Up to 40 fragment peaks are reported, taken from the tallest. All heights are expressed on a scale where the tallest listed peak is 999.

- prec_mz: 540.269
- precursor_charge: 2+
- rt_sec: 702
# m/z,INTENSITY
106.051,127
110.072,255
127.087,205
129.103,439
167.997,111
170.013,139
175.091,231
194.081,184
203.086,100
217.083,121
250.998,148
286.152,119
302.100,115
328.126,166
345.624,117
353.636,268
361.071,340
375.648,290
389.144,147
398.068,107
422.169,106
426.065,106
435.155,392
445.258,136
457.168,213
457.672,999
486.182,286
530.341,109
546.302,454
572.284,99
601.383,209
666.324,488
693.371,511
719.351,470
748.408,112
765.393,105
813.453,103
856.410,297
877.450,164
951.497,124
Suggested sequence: AMEM[Oxidation]AAAAGLK, probability 0.60
Fragment assignments:
- 748.408: y8
- 877.450: y9
- 203.086: b2
- 129.103: y1-H2O
- 175.091: a2

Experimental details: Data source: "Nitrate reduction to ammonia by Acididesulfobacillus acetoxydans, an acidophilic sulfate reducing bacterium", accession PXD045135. The sample derives from Acididesulfobacillus acetoxydans. Sample conditions: strain: DSM 29876; material: cells; medium: anoxic basal medium with glycerol and yeast extract; time: mid-exponential phase; treatment: sulfate as electron acceptor (20 mM sulfate). The proteins were cleaved with trypsin. Acquisition: HCD on Orbitrap Exploris 480.